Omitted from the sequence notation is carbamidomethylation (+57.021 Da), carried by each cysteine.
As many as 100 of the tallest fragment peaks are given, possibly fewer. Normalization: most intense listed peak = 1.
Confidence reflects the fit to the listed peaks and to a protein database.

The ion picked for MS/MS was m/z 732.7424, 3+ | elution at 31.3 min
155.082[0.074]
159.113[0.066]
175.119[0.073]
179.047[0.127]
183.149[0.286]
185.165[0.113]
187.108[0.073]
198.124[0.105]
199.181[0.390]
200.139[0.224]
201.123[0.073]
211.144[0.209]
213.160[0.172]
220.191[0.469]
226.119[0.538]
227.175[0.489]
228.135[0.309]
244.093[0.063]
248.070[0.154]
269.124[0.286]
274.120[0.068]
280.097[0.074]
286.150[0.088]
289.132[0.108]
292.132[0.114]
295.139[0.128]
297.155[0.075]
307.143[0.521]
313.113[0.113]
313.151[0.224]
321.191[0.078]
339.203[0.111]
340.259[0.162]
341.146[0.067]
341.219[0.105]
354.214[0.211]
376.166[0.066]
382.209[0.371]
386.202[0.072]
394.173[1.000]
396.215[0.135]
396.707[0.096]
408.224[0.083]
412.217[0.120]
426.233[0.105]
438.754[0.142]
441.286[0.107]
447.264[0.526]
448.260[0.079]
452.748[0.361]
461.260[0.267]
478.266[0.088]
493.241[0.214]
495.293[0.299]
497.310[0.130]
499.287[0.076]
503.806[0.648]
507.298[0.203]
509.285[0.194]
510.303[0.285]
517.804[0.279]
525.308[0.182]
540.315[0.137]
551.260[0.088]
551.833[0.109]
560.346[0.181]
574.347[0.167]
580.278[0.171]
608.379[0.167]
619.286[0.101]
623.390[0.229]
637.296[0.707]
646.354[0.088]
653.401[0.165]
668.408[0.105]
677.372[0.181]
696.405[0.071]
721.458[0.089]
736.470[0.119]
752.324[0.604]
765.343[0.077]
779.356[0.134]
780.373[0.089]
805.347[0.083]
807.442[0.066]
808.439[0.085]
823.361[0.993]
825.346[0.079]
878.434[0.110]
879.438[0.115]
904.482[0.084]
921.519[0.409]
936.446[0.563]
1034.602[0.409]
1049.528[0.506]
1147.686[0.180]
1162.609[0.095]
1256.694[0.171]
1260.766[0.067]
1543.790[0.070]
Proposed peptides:
* LPQSVKPGNIILIADGSVSCK: 99%
Molecular formula: C96H166N26O30S | Calculated mass: 2195.1984 Da | Precursor error: +3.2 ppm | Intensity explained: 69% | Cleavages seen: 16 of 20 | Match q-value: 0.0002 | Source protein: Pyruvate kinase (PF3D7_0626800, C6KTA4) | Residues: 148-168
Peaks accounted for: 307.143 [y2]; 394.173 [y3]; 493.241 [y4]; 580.278 [y5]; 637.296 [y6]; 752.324 [y7]; 823.361 [y8]; 936.446 [y9]; 1049.528 [y10]; 1162.609 [y11]; 211.144 [b2]; 339.203 [b3]; 426.233 [b4]; 525.308 [b5]; 653.401 [b6]; 921.519 [b9]; 461.260 [b9(2+)]; 1034.602 [b10]; 517.804 [b10(2+)]; 1147.686 [b11]; 574.347 [b11(2+)]; 1260.766 [b12]; 289.132 [y2-H2O]; 376.166 [y3-H2O]; 619.286 [y6-H2O]; 805.347 [y8-H2O]; 321.191 [b3-H2O]; 408.224 [b4-H2O]; 507.298 [b5-H2O]; 904.482 [b9-NH3]; 452.748 [b9-NH3(2+)]; 509.285 [b10-NH3(2+)]; 183.149 [a2]; 497.310 [a5]; 155.082 [int PG]; 159.113 [int SV-CO]; 187.108 [int SV]; 198.124 [int PQ-CO]; 199.181 [int II-CO]; 200.139 [int NI-CO]; 226.119 [int PQ]; 227.175 [int II]; 228.135 [int NI]; 244.093 [int ADG]; 248.070 [int SC]; 269.124 [int PGN]; 295.139 [int PQS-H2O]; 313.151 [int PQS]; 340.259 [int IIL]; 341.219 [int NII]; 382.209 [int PGNI]; 412.217 [int PQSV]; 495.293 [int PGNII]; 540.315 [int PQSVK]; 608.379 [int PGNIIL]

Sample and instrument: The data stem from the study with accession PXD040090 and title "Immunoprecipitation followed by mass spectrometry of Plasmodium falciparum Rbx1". Sample from Plasmodium falciparum 3D7. Sample conditions: genotype: episomal PfRbx1-myc expression; treatment: Myc-Trap immunoprecipitation; extract: anti-Myc immunoprecipitate eluate. enzyme=trypsin. Fragmentation: HCD; instrument: Q Exactive HF.